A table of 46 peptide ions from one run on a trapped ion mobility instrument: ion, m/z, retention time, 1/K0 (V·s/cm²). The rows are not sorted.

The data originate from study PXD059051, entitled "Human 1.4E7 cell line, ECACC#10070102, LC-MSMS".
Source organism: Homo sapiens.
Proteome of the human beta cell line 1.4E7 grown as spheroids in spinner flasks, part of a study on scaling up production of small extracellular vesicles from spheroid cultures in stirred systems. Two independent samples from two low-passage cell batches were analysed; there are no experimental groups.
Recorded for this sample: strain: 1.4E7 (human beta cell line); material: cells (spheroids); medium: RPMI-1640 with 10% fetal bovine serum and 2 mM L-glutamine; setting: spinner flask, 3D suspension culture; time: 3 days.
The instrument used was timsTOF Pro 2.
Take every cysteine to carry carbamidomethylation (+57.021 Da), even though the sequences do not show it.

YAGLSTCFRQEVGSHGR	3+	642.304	19.3	0.891
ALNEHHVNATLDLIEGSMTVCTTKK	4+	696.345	31.7	0.986
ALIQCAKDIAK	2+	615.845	16.3	0.963
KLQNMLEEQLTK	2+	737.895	25.2	0.977
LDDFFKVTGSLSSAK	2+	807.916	32.3	1.083
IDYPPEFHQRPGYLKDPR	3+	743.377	21.6	0.934
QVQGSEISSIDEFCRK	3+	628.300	23.7	0.897
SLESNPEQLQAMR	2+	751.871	21.2	0.974
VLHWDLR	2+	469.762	24.4	0.832
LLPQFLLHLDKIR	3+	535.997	37.8	0.828
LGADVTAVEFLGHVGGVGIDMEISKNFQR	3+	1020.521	42.1	1.240
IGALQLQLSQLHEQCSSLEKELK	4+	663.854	34.6	0.916
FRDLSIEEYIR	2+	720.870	32.3	1.022
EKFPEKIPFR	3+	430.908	20.9	0.759
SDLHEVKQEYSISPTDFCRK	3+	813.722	22.0	0.988
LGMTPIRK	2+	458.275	11.2	0.786
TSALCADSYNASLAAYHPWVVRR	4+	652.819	31.2	0.876
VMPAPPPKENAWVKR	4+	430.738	16.0	0.792
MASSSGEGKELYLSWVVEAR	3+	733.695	35.8	0.976
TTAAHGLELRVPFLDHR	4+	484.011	31.4	0.784
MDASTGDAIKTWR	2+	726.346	19.0	1.008
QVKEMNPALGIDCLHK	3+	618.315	22.1	0.925
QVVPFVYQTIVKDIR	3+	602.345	39.5	0.896
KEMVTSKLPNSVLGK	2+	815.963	18.7	1.047
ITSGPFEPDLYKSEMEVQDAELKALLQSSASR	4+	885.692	41.7	1.060
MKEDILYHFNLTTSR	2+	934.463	30.6	1.129
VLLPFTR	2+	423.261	31.9	0.767
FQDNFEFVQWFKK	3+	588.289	39.2	0.837
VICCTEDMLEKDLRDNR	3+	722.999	25.8	0.933
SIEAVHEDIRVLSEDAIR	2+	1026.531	31.7	1.229
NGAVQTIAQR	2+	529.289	10.3	0.818
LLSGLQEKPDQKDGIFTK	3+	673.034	22.4	0.897
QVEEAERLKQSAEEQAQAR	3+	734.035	16.0	0.921
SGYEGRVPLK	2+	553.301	12.2	0.875
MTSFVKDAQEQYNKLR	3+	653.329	25.8	0.925
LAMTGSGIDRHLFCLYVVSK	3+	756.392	35.0	0.941
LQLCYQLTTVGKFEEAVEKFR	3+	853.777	40.6	1.049
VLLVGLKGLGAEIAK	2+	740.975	35.0	1.073
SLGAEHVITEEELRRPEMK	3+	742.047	20.8	0.941
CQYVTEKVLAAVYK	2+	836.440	31.2	1.089
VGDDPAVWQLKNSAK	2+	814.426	22.0	1.106
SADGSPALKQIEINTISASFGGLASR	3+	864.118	39.0	1.115
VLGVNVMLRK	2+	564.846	24.8	0.913
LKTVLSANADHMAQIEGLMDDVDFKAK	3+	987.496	36.5	1.205
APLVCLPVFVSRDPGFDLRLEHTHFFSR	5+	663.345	39.5	0.915
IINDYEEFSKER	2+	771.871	19.5	1.047